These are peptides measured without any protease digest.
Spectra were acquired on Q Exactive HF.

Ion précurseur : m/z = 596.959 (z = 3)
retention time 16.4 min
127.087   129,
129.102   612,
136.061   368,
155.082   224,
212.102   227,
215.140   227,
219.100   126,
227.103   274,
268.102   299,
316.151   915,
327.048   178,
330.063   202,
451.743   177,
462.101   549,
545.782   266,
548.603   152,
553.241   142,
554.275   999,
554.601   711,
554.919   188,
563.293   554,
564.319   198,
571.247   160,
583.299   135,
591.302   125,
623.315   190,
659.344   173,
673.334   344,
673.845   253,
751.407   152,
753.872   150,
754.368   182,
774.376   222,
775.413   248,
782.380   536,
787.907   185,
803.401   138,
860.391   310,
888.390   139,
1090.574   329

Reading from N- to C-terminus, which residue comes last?
Residue: alanine (A).

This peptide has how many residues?
The peptide has 19 residues.

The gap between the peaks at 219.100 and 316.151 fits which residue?
gap=97.051; residue=proline (P); residue mass=97.053

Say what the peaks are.
219.100 y2 +EA, 316.151 y3 +P, 227.103 y4^2+ +H, 623.315 y6 +LG, 751.407 y7 +K, 1090.574 y10 +PNQ, 545.782 y10^2+, 753.872 y15^2+, 782.380 y16^2+ +G, 554.275 y17^3+ +P, 571.247 b8, 673.334 y13-17^2+, 553.241 b8-18, 212.102 int(PGG), 554.601 y17^3+ 13C, 673.845 y13-17^2+ 13C, 754.368 y15^2+ 13C

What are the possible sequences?
GAPGGSGSQPNQKLGHPEA
Reliability: 99%